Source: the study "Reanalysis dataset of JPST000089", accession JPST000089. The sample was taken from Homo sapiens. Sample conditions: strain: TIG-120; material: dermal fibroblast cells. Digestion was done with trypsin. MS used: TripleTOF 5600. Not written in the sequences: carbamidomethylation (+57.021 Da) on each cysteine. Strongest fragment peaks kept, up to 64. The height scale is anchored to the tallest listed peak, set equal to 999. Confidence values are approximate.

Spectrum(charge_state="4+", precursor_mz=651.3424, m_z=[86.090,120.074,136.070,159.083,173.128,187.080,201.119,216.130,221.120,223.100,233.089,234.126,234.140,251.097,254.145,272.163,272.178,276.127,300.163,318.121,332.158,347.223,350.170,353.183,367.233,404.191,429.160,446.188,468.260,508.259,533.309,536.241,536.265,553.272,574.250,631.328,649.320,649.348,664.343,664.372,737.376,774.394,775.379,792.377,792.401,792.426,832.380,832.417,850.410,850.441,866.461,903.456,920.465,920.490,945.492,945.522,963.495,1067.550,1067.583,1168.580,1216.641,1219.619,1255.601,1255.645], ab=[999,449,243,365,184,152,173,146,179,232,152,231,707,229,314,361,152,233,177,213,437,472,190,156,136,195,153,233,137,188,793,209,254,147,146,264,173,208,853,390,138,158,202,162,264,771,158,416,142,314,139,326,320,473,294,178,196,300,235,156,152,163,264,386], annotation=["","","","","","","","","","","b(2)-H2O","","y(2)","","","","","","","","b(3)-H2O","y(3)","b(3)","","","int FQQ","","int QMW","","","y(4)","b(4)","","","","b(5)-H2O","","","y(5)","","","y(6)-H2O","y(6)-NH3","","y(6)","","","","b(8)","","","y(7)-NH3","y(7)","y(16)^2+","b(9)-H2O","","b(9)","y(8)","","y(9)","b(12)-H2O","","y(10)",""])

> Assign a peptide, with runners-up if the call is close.
YSVWIGGSILASLSTFQQMWISK, 99%

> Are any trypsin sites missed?
It has none.

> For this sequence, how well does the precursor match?
With a calculated m/z of 651.3398, the error comes to +4.0 ppm.